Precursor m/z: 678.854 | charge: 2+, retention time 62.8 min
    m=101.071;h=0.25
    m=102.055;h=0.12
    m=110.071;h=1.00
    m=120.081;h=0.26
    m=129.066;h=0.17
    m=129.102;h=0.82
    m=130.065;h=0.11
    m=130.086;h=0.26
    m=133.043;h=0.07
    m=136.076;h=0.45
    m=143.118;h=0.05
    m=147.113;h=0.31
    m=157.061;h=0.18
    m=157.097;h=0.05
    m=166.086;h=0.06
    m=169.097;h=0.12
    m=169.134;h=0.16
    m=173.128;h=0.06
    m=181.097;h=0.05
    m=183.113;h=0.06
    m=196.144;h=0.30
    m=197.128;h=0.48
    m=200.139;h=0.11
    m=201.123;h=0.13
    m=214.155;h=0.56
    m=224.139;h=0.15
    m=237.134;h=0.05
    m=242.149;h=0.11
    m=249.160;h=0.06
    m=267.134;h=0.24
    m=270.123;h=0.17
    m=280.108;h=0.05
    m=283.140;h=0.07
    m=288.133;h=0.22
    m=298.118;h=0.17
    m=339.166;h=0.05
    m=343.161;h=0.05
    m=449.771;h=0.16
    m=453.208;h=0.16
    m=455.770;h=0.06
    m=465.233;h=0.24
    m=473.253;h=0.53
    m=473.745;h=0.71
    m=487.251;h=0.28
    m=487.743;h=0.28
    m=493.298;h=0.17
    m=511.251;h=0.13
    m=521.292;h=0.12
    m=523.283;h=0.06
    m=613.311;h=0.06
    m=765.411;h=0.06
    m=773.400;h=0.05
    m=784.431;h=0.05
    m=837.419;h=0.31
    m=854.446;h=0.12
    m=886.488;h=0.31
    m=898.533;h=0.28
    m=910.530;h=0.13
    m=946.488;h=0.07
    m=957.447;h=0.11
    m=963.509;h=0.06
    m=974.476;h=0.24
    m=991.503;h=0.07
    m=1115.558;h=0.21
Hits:
#1 QINDIRNHVTF (confidence 99%)
Molecular formula: C59H93N19O18
Theoretical neutral mass: 1355.6946 Da
Intensity explained: 39%
Bond coverage: 7 of 10
Source protein: Nuclear pore complex protein Nup88 (Nup88, Q8CEC0)
Position in protein: 743-753
Observed mass: 1355.693 Da
Residues whose order the peaks leave open: Q1-I2, N3-D4, R6-N7
Fragment matches:
101.071	a1
110.071	imm(H)
120.081	imm(F)
166.086	y1
214.155	a2
224.139	b2-H2O
242.149	b2
267.134	y2
339.166	b3-NH3
343.161	IND internal
453.208	b4-H2O
487.251	b8-H2O++
487.743	b8-NH3++
521.292	IRNH internal
773.400	y6
837.419	b7-NH3
854.446	b7
886.488	y7
963.509	a8
974.476	b8-NH3
991.503	b8
1115.558	y9

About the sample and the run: This one is from Mus musculus. The sample: fraction: SAX fraction pH 11. Proteins were subjected to digestion with trypsin. Fragmentation by HCD.